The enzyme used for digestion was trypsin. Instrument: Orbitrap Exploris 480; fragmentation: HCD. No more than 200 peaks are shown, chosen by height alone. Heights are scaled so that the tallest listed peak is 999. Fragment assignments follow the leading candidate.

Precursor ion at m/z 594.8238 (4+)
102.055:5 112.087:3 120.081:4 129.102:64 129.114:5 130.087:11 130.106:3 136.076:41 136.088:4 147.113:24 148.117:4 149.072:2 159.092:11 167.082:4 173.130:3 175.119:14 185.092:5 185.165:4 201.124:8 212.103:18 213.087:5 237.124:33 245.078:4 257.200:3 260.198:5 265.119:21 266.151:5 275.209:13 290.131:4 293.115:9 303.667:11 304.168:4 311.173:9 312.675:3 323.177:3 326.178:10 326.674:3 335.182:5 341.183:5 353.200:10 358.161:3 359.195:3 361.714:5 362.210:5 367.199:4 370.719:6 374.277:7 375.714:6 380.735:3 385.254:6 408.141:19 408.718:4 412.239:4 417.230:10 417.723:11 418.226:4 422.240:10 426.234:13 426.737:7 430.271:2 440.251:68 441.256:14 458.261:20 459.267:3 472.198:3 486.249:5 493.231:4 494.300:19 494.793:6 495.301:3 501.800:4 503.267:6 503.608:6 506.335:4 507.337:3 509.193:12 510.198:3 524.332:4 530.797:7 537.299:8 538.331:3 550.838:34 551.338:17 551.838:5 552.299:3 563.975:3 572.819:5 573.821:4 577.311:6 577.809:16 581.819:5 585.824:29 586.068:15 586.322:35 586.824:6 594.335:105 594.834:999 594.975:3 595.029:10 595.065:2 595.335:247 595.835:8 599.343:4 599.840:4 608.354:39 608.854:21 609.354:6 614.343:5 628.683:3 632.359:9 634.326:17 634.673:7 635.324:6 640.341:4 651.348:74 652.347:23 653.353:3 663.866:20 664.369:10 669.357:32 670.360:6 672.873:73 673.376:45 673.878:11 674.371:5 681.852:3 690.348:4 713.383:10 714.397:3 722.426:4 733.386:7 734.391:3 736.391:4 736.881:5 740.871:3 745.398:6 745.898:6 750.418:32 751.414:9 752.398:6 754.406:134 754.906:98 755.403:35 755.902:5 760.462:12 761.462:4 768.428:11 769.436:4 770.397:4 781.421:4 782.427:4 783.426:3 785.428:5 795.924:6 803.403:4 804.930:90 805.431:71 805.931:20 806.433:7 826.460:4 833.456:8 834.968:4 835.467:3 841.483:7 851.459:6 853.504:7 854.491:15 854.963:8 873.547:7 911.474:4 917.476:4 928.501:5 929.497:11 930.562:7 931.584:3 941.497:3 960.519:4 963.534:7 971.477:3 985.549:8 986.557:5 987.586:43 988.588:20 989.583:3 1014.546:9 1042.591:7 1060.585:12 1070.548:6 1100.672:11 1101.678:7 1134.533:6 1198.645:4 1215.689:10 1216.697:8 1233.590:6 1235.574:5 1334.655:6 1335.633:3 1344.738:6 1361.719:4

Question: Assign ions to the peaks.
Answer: 102.055 (a1), 129.102 (y1-18), 130.087 (y1-17), 130.106 (y1-18 isotope), 136.076 (immonium Y), 147.113 (y1), 148.117 (y1 isotope), 173.130 (int VT-28), 201.124 (int VT), 212.103 (int PN), 213.087 (b2-18), 237.124 (int TY-28), 245.078 (int ED), 265.119 (int TY), 275.209 (y2), 293.115 (int YE), 311.173 (int VPN), 326.178 (b6-18(2+)), 326.674 (b6-17(2+)), 335.182 (b6(2+)), 341.183 (b3-18), 358.161 (int EDI), 359.195 (b3), 374.277 (y3), 375.714 (b7-18(2+)), 380.735 (y6(2+)), 408.141 (int YED), 426.234 (b8-18(2+)), 426.737 (b8-18(2+) isotope), 440.251 (b4-18), 441.256 (b4-18 isotope), 458.261 (b4), 459.267 (b4 isotope), 493.231 (int VTYE), 494.300 (y9(2+)), 503.267 (y13(3+)), 537.299 (b5-18), 550.838 (y10(2+)), 551.338 (y10(2+) isotope), 551.838 (y10(2+) 2nd isotope), 599.343 (y11-18(2+)), 599.840 (y11-18(2+) isotope), 608.354 (y11(2+)), 608.854 (y11(2+) isotope), 609.354 (y11(2+) 2nd isotope), 632.359 (y5), 640.341 (y17(3+)), 651.348 (b6-18), 652.347 (b6-18 isotope), 653.353 (b6-18 2nd isotope), 663.866 (y12-18(2+)), 664.369 (y12-18(2+) isotope), 669.357 (b6), 670.360 (b6 isotope), 672.873 (y12(2+)), 673.376 (y12(2+) isotope), 673.878 (y12(2+) 2nd isotope), 745.398 (y13-18(2+)), 745.898 (y13-18(2+) isotope), 750.418 (b7-18), 754.406 (y13(2+)), 754.906 (y13(2+) isotope), 755.403 (y13(2+) 2nd isotope), 755.902 (y13(2+) 3rd isotope), 760.462 (y6), 761.462 (y6 isotope), 768.428 (b7), 769.436 (b7 isotope), 795.924 (y14-18(2+)), 804.930 (y14(2+)), 805.431 (y14(2+) isotope), 805.931 (y14(2+) 2nd isotope), 806.433 (y14(2+) 3rd isotope), 851.459 (b8-18), 873.547 (y7), 911.474 (y16(2+)), 930.562 (y8), 987.586 (y9), 988.588 (y9 isotope), 989.583 (y9 2nd isotope), 1100.672 (y10), 1101.678 (y10 isotope), 1215.689 (y11), 1216.697 (y11 isotope), 1344.738 (y12)

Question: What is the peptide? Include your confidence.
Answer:
  ETKVPNVTYEDIGGLKEEVKK: near certain

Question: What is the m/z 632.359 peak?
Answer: The m/z 632.359 peak is y5, meaning the last 5 residues (EEVKK), charge 1+.